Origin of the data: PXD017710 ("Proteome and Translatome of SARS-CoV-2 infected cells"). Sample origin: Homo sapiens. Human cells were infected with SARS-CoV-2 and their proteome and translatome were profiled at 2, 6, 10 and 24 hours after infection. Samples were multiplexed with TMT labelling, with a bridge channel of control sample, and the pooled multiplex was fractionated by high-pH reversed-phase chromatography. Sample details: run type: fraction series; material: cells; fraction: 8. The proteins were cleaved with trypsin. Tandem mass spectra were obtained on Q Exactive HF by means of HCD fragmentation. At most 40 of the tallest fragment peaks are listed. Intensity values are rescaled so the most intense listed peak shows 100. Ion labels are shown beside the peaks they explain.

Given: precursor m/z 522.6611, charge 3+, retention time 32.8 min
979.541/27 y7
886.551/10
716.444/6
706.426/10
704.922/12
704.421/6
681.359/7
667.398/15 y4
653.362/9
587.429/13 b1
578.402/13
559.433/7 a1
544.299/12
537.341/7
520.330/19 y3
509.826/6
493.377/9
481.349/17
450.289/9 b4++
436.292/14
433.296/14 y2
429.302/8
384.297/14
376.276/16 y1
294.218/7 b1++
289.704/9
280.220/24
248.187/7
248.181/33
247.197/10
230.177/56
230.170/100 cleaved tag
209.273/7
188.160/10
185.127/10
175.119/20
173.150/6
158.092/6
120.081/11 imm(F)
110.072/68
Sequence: [TMT6plex]-K[TMT6plex]PSQFSGK[TMT6plex]
Certainty: secure, 99%
Modifications: a TMT 6/10/11-plex tag on the N-terminus, a TMT 6/10/11-plex tag on K1 and a TMT 6/10/11-plex tag on K8; Chemical formula: C63[13C]12H123N14[15N]3O18; Calculated monoisotopic mass: 1564.9546 Da; Precursor error: +4.4 ppm; Intensity explained: 36%; Cleavages seen: 5 of 7; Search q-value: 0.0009; From protein: Transmembrane protein 131 (TMEM131, Q92545)